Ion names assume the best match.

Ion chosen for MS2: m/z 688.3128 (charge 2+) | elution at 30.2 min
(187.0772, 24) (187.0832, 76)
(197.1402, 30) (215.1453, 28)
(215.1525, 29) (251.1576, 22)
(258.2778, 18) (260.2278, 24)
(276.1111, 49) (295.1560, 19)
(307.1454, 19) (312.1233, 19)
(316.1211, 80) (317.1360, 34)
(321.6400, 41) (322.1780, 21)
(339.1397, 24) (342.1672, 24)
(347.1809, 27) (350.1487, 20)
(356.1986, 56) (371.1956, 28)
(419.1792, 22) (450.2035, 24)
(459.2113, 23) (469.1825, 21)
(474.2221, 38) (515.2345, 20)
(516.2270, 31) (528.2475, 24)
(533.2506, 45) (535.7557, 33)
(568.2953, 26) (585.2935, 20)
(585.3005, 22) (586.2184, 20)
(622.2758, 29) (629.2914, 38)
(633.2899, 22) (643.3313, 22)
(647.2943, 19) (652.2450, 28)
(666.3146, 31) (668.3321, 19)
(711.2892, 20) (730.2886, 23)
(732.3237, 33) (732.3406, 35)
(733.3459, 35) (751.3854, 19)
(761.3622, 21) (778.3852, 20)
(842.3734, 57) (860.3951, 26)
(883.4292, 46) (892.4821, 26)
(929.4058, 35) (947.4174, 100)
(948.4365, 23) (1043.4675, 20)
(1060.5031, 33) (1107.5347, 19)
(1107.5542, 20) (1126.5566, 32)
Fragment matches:
356.1986	y3 +HIS
585.3005	y5 +QT
732.3406	y6 +M(ox)
860.3951	y7 +Q
947.4174	y8 +S
474.2221	y8++
1060.5031	y9 +L
516.2270	b5
842.3734	y7-H2O
883.4292	y8-CH4SO
929.4058	y8-H2O
1043.4675	y9-NH3
622.2758	y11-NH3++
Proposed sequence: DAELSQM(ox)QTHIS
Reliability: 99%
Modifications: oxidation on M7
Elemental formula: C55H90N16O23S
Calculated monoisotopic mass: 1374.6085 Da
Error: +1.8 ppm
Bonds covered: 6 of 11

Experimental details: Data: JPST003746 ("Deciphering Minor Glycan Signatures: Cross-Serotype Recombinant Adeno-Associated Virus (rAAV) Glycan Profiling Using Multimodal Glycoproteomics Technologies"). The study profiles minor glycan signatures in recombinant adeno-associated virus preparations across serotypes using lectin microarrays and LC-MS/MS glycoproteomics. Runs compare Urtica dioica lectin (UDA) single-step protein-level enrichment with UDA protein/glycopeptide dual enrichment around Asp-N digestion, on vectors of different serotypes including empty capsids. Conditions of this sample: organism: adeno-associated virus (recombinant vector); strain: AAV serotype 5; material: purified recombinant AAV vector preparation. Digestion enzyme: Asp-N. The measurements were made on timsTOF fleX MALDI-2.